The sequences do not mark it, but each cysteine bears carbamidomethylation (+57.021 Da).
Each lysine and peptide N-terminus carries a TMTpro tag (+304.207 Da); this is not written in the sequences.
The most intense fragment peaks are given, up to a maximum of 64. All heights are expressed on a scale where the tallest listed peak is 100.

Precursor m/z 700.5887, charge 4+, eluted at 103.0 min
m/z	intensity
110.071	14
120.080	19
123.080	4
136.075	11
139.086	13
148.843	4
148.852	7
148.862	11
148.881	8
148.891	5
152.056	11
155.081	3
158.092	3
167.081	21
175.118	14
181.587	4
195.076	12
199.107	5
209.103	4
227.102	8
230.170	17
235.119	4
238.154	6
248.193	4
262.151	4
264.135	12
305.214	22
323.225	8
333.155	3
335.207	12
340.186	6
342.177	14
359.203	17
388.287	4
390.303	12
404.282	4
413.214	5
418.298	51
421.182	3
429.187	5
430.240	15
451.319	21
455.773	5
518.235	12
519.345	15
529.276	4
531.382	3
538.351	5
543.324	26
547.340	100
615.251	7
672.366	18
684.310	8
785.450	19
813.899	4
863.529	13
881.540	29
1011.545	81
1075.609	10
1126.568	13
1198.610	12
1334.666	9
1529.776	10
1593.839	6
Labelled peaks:
m/z 175.118: y(1)
m/z 262.151: y(2)
m/z 359.203: y(3)
m/z 430.240: y(4)
m/z 543.324: y(5)
m/z 672.366: y(6)
m/z 785.450: y(7)
m/z 1011.545: y(9)
m/z 1126.568: y(10)
m/z 1334.666: y(12)
m/z 418.298: b(1)
m/z 547.340: b(2)
m/z 158.092: y(1)-NH3
m/z 342.177: y(3)-NH3
m/z 413.214: y(4)-NH3
m/z 390.303: a(1)
m/z 519.345: a(2)
m/z 199.107: EP-CO internal
m/z 209.103: HA internal
m/z 227.102: EP internal
m/z 235.119: PH internal
m/z 340.186: PEL internal
m/z 421.182: PHAD internal
m/z 518.235: PPHAD internal
m/z 110.071: H immonium
m/z 305.214: tag ion
Best hit: LEPVS[+79.9663]PPS[+79.9663]PPHADPELELAPSR
Confidence: 0.99
Modifications: phosphorylation on S5 and phosphorylation on S8; Formula: C112[13C]7H190N28[15N]2O43P2; Intensity explained: 59%; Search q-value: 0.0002; Taxon: Mus musculus; Observed mass: 2798.326 Da; Order taken from the database: P3-P10, H11-A12, P14-E15

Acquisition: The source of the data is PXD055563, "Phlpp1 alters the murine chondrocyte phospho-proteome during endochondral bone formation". Organism(s): Mus musculus. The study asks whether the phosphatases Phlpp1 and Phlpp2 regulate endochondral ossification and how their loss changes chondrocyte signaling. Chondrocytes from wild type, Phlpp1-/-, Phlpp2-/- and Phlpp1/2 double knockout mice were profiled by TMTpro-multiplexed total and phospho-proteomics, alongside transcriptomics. Conditions of this sample: material: chondrocytes; extract: phosphopeptide enriched (Fe-NTA); fraction: 11. Cleaved with trypsin. Measurements were performed with Orbitrap Fusion Lumos as the instrument.